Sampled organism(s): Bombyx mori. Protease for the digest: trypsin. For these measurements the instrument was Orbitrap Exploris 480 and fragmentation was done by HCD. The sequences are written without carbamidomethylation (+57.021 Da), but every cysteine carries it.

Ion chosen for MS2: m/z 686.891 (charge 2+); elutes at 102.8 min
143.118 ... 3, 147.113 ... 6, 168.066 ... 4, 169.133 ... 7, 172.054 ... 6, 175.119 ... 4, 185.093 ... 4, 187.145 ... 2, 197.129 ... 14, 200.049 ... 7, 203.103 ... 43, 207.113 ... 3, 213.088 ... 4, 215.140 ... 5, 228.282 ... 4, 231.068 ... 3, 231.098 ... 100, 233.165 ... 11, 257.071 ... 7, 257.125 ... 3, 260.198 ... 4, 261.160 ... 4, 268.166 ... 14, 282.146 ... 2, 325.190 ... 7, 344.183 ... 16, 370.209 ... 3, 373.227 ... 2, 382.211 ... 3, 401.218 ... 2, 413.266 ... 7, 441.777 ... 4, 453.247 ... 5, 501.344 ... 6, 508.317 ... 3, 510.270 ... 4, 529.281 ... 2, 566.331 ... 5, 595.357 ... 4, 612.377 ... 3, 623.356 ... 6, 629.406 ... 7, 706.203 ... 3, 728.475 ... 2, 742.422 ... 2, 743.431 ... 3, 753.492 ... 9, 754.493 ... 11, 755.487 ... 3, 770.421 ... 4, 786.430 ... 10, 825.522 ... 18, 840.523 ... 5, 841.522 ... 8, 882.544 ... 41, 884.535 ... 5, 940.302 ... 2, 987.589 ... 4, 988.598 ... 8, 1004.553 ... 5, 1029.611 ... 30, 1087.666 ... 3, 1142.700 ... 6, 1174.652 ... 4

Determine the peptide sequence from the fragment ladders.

The neutral mass calculated from the precursor m/z 686.891 and charge 2+ is 1371.767 Da.

y series, read from the C-terminus, beginning at water plus a proton (19.018):
y1 147.113: +128.095 = K
y2 260.198: +113.085 = L/I
y4 501.344: +241.146 = tentatively L/I + Q, order unknown
y5 629.406: +128.062 = Q
y6 728.475: +99.069 = V
y7 825.522: +97.047 = P
y8 882.544: +57.022 = G
y9 1029.611: +147.067 = F
y10 1142.700: +113.089 = L/I
Remainder from the last y ion to MH+: 230.07 = tentatively E + T, order unknown

The b series is read from the N-terminus and starts from a proton (1.007):
b2 231.098: +230.091 = tentatively E + T, or M + V, order unknown
b3 344.183: +113.085 = L/I

Putting the steps together: (230.091 Da)LFGPVQ(241.146 Da)LK. This is not a full sequence. L stands for leucine or isoleucine, which have the same mass.

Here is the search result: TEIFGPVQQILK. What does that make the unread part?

230.091 Da is TE, whose residues add up to 230.090.
241.146 Da is QI, whose residues add up to 241.143.
Calculated mass 1371.776 Da; observed 1371.767 Da.

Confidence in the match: high
Peak identities:
147.113 y1
169.133 int(PV-28)
197.129 int(PV)
203.103 a2
213.088 b2-18
231.098 b2
233.165 int(IF-28)
257.125 int(QQ)
260.198 y2
261.160 int(IF)
325.190 int(PVQ)
344.183 b3
370.209 int(QQI)
382.211 int(GPVQ)
401.218 int(FGPV)
413.266 y7^2
441.777 y8^2
453.247 int(PVQQ)
501.344 y4
566.331 int(PVQQI)
612.377 y5-17
629.406 y5
728.475 y6
825.522 y7
882.544 y8
1029.611 y9
1142.700 y10